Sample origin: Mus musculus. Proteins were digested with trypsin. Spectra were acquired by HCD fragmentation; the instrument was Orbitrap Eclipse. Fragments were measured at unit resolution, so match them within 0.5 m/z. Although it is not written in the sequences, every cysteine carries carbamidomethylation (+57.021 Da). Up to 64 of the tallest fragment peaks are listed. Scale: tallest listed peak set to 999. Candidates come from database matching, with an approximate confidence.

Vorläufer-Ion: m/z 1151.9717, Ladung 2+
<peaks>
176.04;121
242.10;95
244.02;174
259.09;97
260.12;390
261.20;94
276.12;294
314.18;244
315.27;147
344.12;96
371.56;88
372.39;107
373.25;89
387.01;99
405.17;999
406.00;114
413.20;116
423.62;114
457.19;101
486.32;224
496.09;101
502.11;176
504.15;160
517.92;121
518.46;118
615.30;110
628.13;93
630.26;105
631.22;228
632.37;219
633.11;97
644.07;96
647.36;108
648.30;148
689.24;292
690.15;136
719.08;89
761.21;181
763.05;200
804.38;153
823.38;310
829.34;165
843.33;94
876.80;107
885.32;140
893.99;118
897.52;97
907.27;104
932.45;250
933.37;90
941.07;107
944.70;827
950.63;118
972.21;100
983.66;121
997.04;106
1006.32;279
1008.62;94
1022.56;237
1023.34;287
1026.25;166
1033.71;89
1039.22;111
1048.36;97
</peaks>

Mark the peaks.
260.12 = y2, 276.12 = b2, 405.17 = b3, 406.00 = b3 13C, 615.30 = y5-NH3, 632.37 = y5, 647.36 = b5, 689.24 = y6, 690.15 = y6 13C, 761.21 = b6, 804.38 = y7, 932.45 = y8, 933.37 = y8 13C

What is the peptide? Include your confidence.
DCELENQETHDQDGNEELK
Certainty: 99%